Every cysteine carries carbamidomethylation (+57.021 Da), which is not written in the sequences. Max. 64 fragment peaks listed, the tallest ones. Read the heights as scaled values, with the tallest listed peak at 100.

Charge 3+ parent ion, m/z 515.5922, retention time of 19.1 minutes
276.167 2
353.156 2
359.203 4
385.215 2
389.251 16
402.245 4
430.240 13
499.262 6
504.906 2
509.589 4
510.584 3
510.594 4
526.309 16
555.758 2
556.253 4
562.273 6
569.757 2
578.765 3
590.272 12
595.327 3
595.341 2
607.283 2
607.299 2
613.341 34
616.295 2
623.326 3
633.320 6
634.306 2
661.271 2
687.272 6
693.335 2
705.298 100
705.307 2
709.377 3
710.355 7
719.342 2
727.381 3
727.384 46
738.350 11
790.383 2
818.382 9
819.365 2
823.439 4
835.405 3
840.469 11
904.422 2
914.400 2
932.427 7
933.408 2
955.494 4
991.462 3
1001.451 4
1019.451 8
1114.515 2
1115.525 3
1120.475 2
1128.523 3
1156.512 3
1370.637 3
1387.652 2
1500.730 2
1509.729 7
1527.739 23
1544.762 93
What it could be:
1. RTTACDINSHITR - confident, 99%
Mods: only the fixed ones
Elemental formula: C61H105N23O22S
Monoisotopic mass: 1543.7525 Da
Explained intensity: 78%
Bond coverage: 10 of 12
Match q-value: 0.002
Protein match: T9SS C-terminal target domain-containing protein (D1632_00030, A0A3M7LGI3)
Taxon: Chryseobacterium nematophagum
Measured neutral mass: 1543.755 Da
Peptide ends: one end was not made by the enzyme
Stretches of unproven order: R1-T3
Peak assignments:
276.167 2 y2
353.156 2 b6²⁺
359.203 4 b3
385.215 2 n/a
389.251 16 y3
402.245 4 a4
430.240 13 b4
499.262 6 n/a
504.906 2 n/a
509.589 4 p-H2O³⁺
510.584 3 n/a
510.594 4 n/a
526.309 16 y4
555.758 2 n/a
556.253 4 n/a
562.273 6 a5
569.757 2 b10-H2O²⁺
578.765 3 b10²⁺
590.272 12 b5
595.327 3 y5-H2O
595.341 2 n/a
607.283 2 n/a
607.299 2 n/a
613.341 34 y5
616.295 2 n/a
623.326 3 n/a
633.320 6 n/a
634.306 2 n/a
661.271 2 n/a
687.272 6 n/a
693.335 2 n/a
705.298 100 b6
705.307 2 n/a
709.377 3 y6-H2O
710.355 7 y6-NH3
719.342 2 n/a
727.381 3 n/a
727.384 46 y6
738.350 11 n/a
790.383 2 a7
818.382 9 b7
819.365 2 n/a
823.439 4 y7-NH3
835.405 3 n/a
840.469 11 y7
904.422 2 n/a
914.400 2 n/a
932.427 7 b8
933.408 2 n/a
955.494 4 y8
991.462 3 a9
1001.451 4 b9-H2O
1019.451 8 b9
1114.515 2 n/a
1115.525 3 y9
1120.475 2 n/a
1128.523 3 a10
1156.512 3 b10
1370.637 3 b12
1387.652 2 n/a
1500.730 2 n/a
1509.729 7 n/a
1527.739 23 n/a
1544.762 93 p

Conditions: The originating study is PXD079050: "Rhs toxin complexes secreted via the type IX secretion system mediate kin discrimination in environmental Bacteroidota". The analysed material came from Chryseobacterium nematophagum. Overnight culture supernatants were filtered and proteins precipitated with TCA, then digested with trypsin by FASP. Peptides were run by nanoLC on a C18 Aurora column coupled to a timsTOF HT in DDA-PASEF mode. The sample: material: culture supernatant (secreted proteins); genotype: wild type; time: overnight culture; extract: TCA precipitation. Protease: trypsin. Data acquired on timsTOF HT.